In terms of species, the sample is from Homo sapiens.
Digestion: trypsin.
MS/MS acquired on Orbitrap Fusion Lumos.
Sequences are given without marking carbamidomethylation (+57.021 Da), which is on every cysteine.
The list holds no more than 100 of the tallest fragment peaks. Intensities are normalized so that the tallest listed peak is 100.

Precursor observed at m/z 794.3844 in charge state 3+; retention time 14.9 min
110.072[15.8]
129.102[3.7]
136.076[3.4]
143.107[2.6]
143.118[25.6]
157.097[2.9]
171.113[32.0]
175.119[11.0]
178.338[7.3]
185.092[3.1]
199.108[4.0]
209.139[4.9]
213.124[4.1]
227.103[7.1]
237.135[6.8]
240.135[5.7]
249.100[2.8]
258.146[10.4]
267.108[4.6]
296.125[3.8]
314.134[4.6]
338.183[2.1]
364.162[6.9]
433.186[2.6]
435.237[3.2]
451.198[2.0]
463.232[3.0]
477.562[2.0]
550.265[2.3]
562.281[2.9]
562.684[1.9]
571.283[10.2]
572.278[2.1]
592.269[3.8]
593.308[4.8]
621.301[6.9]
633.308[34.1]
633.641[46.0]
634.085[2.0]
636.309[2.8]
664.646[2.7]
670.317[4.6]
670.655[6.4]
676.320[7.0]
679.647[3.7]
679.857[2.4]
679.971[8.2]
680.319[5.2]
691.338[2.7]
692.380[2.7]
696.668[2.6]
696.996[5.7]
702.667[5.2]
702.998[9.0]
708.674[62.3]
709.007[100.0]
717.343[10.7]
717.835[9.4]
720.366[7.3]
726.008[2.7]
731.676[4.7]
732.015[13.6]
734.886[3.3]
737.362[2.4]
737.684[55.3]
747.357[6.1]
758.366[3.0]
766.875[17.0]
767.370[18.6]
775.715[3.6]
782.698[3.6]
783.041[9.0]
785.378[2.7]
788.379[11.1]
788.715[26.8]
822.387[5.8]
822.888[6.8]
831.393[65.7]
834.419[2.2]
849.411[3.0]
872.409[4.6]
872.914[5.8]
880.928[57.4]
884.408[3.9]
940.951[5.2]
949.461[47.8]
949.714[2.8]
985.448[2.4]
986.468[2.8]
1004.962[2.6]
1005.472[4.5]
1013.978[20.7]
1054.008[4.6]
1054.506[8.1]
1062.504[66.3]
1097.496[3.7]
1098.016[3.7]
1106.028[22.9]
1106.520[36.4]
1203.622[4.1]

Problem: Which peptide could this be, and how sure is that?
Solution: GLSPEHVEVYERTHGQSHYR
Estimated confidence: high, 99%

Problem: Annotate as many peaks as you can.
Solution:
y17 3+ M+1	709.007
y17 2+	1062.504
y13 2+	831.393
y17 3+	708.674
y14 2+	880.928
y18 3+	737.684
y15 2+	949.461
y18 2+ M+1	1106.520
b2	171.113
p-NH3 3+	788.715
a2	143.118
y18 2+	1106.028
y16 2+	1013.978
y12 2+ M+1	767.370
y12 2+	766.875
immonium H	110.072
p-H2O 3+	788.379
y1	175.119
y11 2+	717.343
b3	258.146
y9 2+	571.283
y17-NH3 2+ M+1	1054.506
b7	720.366
PE internal	227.103
b6	621.301
PEH internal	364.162
y13-NH3 2+	822.888
HV internal	237.135
y6	747.357
y14-NH3 2+ M+1	872.914
y13-H2O 2+	822.387
b3-H2O	240.135
y15-NH3 2+	940.951
HV-CO internal	209.139
a6	593.308
SPE internal	314.134
y17-NH3 2+	1054.008
EH internal	267.108
y14-NH3 2+	872.409
y16-NH3 2+	1005.472
PE-CO internal	199.108
y7	884.408
SPE-H2O internal	296.125
y18-NH3 2+	1097.496
immonium Y	136.076
SP internal	185.092
PEHV internal	463.232
y12-NH3 2+	758.366
b8	849.411
y4	562.281
SP-CO internal	157.097
EH-H2O internal	249.100
PEHVEV internal	691.338
y16-H2O 2+	1004.962
y8	985.448
YERT internal	550.265
y2	338.183
SPEH internal	451.198